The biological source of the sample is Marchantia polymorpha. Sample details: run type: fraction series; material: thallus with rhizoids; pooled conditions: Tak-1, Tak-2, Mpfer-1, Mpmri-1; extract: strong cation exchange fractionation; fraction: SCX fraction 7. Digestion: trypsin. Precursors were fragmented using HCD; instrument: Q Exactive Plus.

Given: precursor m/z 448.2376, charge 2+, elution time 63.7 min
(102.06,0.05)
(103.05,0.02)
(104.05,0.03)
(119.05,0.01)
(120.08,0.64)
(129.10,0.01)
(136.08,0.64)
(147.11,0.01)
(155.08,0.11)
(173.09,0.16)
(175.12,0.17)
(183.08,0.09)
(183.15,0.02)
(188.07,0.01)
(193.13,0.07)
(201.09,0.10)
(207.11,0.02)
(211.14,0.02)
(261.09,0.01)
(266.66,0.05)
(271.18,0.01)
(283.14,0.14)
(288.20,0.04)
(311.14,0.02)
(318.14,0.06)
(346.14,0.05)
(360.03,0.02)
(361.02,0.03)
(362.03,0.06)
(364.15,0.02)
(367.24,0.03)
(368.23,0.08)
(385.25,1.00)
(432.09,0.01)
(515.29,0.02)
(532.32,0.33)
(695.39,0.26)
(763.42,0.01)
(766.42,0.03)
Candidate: EAYFPLR, 99%
Monoisotopic mass: 894.4600 Da | Precursor error: +0.8 ppm | Bond coverage: 6 of 6 | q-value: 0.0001 | Source protein: 60S ribosomal protein L35 (AXG93_4123s1140, A0A176WJX3) | Location: 111-117 | Taxon: Marchantia polymorpha | Measured neutral mass: 894.461 Da
Labelled peaks: {"175.12": "y1", "288.20": "y2", "385.25": "y3", "532.32": "y4", "266.66": "y4 2+", "695.39": "y5", "766.42": "y6", "201.09": "b2", "364.15": "b3", "271.18": "y2-NH3", "367.24": "y3-H2O", "368.23": "y3-NH3", "515.29": "y4-NH3", "183.08": "b2-H2O", "346.14": "b3-H2O", "102.06": "a1", "173.09": "a2", "183.15": "internal PL-CO", "211.14": "internal PL", "283.14": "internal YF-CO", "311.14": "internal YF", "120.08": "imm. F", "136.08": "imm. Y"}